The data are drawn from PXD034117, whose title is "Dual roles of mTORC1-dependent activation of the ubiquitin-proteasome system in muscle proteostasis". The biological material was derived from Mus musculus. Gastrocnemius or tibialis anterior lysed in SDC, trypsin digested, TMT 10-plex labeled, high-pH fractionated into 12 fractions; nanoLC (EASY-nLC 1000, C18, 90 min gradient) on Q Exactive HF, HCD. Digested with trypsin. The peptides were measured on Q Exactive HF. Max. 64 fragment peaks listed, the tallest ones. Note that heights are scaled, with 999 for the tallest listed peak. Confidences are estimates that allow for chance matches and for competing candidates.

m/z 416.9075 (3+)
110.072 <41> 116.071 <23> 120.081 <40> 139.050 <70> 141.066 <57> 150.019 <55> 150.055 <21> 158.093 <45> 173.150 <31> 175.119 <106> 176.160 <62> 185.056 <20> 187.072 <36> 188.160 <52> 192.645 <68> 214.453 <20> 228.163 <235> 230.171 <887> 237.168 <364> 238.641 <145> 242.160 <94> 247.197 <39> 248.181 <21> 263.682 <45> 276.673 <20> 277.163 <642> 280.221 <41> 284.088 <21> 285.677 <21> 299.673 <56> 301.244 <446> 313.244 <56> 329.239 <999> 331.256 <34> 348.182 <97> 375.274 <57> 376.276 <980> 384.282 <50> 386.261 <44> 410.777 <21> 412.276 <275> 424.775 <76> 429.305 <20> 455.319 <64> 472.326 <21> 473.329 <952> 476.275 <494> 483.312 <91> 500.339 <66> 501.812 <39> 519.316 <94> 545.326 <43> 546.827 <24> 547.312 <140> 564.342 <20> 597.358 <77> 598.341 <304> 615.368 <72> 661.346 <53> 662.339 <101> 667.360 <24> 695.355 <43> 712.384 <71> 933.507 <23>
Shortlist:
1. (tmt)-VM(ox)ADNPK(tmt) (secure, 99%)
Mods: a TMT 6/10/11-plex tag on the N-terminus, oxidation on M2 and a TMT 6/10/11-plex tag on K7; Elemental formula: C48[13C]8H95N11[15N]2O16S; Precursor error: +4.6 ppm; Backbone bonds with an ion: 6 of 6; Taxon: Mus musculus; Precursor neutral mass: 1247.701 Da; Residues whose order the peaks leave open: none
Ions assigned:
- int. AD, 187.072
- intact tag, 230.171
- y2++, 237.168
- y3-NH3++, 285.677
- a1, 301.244
- b1, 329.239
- y1, 376.276
- b2-CH4SO, 412.276
- y2-H2O, 455.319
- y2, 473.329
- b2, 476.275
- b3-CH4SO, 483.312
- a3, 519.316
- b3, 547.312
- b4-CH4SO, 598.341
- b4, 662.339
- b5-CH4SO, 712.384